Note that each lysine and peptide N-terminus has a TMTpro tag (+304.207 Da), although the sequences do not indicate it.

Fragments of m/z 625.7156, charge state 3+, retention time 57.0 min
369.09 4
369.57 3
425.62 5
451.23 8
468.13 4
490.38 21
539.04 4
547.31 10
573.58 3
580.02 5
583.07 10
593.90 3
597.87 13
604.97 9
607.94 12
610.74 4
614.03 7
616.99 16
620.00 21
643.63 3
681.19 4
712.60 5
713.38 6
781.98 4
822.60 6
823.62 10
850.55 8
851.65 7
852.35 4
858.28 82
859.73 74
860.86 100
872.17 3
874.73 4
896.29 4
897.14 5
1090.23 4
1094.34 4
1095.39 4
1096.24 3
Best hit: KLENTTEK
How sure: 0.99
Mods: only the fixed ones | Elemental formula: C64[13C]21H146N14[15N]6O25 | Mass error: -2.4 ppm | Matched intensity: 19% | Bond coverage: 6 of 7 | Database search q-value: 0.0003 | Organism: Bacillus phage | Measured neutral mass: 1874.125 Da | Residues whose order the peaks leave open: T6-E7
Fragment ions: {"451.23": "y1", "681.19": "y3", "896.29": "y5", "369.09": "b1++", "850.55": "b2", "490.38": "b3++", "547.31": "b4++", "597.87": "b5++", "822.60": "a2", "620.00": "precursor-H2O+++"}

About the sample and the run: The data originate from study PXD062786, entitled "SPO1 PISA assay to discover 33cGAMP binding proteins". organism=Bacillus phage SPO1. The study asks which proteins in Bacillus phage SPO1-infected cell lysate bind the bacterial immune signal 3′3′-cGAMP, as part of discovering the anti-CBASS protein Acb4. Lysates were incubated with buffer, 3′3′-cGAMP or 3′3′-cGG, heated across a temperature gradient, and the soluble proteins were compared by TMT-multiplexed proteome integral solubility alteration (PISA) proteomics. Recorded for this sample: material: phage-infected cell lysate; extract: soluble protein after heat treatment (PISA); multiplexed conditions: buffer control, 3′3′-cGAMP 200 µM, 3′3′-cGG 200 µM; heat gradient 48–58 °C. enzyme=trypsin. Fragmentation by CID; spectra measured on Orbitrap Eclipse. MS2 resolution: low (0.5 m/z tolerance).